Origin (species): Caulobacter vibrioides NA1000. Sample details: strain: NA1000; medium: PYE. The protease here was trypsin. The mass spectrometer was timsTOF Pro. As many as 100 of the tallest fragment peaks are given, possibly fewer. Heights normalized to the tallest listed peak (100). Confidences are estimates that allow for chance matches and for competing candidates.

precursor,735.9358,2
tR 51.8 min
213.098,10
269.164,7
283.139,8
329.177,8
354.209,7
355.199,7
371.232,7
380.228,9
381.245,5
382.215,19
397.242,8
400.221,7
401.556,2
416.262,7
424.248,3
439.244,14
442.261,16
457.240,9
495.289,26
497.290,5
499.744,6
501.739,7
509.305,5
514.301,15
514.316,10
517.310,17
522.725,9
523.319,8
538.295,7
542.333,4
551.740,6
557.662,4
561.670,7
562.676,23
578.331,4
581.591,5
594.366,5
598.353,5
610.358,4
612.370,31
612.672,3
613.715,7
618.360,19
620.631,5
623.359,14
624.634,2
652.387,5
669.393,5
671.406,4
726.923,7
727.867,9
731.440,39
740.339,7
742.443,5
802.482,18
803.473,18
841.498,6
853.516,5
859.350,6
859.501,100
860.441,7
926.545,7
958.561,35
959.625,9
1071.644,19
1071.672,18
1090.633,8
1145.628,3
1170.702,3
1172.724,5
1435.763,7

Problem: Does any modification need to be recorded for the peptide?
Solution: None to report.

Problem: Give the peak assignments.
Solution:
283.139 b4-H2O
371.232 internal ASVL
382.215 b5-H2O
400.221 b5
416.262 y4
495.289 b6-H2O
517.310 y5
594.366 b7-H2O
612.370 b7
618.360 y6
669.393 b8
726.923 p-H2O++
731.440 y7
802.482 y8
841.498 y9-H2O
853.516 b10
859.501 y9
958.561 y10
1071.644 y11
1170.702 y12

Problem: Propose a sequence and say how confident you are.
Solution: AAASVLVGALTTAVAR, 99%